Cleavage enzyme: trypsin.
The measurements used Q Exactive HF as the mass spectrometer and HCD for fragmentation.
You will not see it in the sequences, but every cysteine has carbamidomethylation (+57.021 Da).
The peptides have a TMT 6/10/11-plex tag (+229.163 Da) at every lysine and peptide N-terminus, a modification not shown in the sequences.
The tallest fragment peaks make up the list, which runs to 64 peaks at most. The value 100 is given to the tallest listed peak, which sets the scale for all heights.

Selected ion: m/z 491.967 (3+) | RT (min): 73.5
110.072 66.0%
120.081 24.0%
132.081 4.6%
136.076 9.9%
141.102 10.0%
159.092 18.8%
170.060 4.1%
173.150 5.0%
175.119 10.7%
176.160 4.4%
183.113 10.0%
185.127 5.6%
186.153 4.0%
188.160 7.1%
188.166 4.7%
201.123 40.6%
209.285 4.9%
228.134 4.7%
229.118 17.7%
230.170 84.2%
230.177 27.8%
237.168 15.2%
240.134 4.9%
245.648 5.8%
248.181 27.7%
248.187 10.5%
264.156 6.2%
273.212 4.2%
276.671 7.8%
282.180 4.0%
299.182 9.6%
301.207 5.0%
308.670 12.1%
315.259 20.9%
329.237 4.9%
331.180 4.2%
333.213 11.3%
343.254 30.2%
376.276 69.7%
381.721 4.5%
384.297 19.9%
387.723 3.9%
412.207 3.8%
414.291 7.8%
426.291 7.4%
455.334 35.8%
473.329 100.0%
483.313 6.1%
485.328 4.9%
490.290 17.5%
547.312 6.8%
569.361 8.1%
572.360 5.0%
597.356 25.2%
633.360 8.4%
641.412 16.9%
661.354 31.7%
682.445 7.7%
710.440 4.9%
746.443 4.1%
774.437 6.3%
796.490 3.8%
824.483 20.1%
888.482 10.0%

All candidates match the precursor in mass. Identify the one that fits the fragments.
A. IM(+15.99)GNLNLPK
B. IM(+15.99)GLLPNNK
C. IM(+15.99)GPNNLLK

Answer A: IM(+15.99)GNLNLPK. Counting the matched b and y ions gives 9 for A, 4 for B and 4 for C.

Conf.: 99%
Assignments:
230.170 → tag ion
237.168 → y(2)(2+)
315.259 → a(1)
343.254 → b(1)
376.276 → y(1)
426.291 → b(2)-64
473.329 → y(2)
483.313 → b(3)-64
490.290 → b(2)
547.312 → b(3)
597.356 → b(4)-64
633.360 → a(4)
661.354 → b(4)
682.445 → y(4)-18
710.440 → b(5)-64
746.443 → a(5)
774.437 → b(5)
824.483 → b(6)-64
888.482 → b(6)